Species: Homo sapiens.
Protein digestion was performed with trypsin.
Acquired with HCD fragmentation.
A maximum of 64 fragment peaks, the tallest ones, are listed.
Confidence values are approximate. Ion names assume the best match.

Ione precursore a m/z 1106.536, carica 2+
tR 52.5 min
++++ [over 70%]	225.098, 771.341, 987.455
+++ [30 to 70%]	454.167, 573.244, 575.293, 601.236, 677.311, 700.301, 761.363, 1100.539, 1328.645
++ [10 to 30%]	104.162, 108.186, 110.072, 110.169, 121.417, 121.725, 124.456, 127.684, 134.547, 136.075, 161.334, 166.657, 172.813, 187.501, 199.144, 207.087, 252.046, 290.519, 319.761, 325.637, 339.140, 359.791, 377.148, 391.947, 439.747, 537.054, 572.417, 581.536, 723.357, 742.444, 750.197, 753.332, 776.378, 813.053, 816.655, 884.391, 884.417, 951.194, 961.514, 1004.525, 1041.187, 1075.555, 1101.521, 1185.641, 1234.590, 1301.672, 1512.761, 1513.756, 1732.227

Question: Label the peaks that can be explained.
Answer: 575.293 -> y4; 761.363 -> y6; 987.455 -> y8; 1100.539 -> y9; 1328.645 -> y11; 1512.761 -> y13; 225.098 -> b2; 339.140 -> b3; 454.167 -> b4; 601.236 -> b5; 700.301 -> b6; 771.341 -> b7; 884.417 -> b8; 207.087 -> b2-H2O; 753.332 -> b7-H2O; 573.244 -> a5; 377.148 -> internal-NDF; 110.072 -> imm H; 136.075 -> imm Y; 1513.756 -> y13 iso1

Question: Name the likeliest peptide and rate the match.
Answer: SHNDFVAILDLPEGEHQYK, very likely, 85%

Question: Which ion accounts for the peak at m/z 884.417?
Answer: The peak at m/z 884.417 belongs to b8, i.e. the first 8 residues (SHNDFVAI), charge 1+.

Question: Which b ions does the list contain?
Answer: b2, b3, b4, b5, b6, b7 and b8.

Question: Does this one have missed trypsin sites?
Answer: None present.

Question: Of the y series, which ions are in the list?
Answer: y4, y6, y8, y9, y11 and y13.